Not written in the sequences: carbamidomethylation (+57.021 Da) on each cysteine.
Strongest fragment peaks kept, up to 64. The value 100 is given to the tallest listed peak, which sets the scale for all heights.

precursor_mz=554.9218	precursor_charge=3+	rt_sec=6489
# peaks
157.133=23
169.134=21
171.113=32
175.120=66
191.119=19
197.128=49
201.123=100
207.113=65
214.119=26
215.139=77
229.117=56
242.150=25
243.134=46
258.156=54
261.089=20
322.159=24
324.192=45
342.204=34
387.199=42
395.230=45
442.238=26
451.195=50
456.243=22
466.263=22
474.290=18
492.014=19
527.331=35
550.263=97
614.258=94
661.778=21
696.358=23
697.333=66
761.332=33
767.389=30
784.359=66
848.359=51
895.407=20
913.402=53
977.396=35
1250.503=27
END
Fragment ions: y_1 (175.12) | int. AAA (214.12) | a_2 (215.14) | int. VAA (242.15) | b_2 (243.13) | y_2-CH4SO (258.16) | y_2 (322.16) | b_3-H2O (324.19) | b_3 (342.20) | y_3-CH4SO (387.20) | b_4-H2O (395.23) | y_3 (451.20) | b_5-H2O (466.26) | y_4-CH4SO (550.26) | y_4 (614.26) | y_5-CH4SO (697.33) | y_5 (761.33) | y_6-CH4SO (784.36) | y_6 (848.36) | y_7-CH4SO (913.40) | y_7 (977.40) | y_10 (1250.50)
Top candidate: ELVAAAMESFYEM[Oxidation]R
Conf.: confident
PTMs: oxidation on M13
Molecular formula: C72H111N17O24S2
Monoisotopic mass: 1661.7429 Da
Bonds covered: 10 of 13
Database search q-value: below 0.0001
Protein: ATPase, AAA family (Rmet_0986, Q1LPQ4)
Residues: 211-224

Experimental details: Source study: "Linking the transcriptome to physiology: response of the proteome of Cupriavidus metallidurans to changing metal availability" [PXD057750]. Source species: Cupriavidus metallidurans CH34. The peptides come from proteins digested with trypsin. Acquisition: HCD on Orbitrap Exploris 480.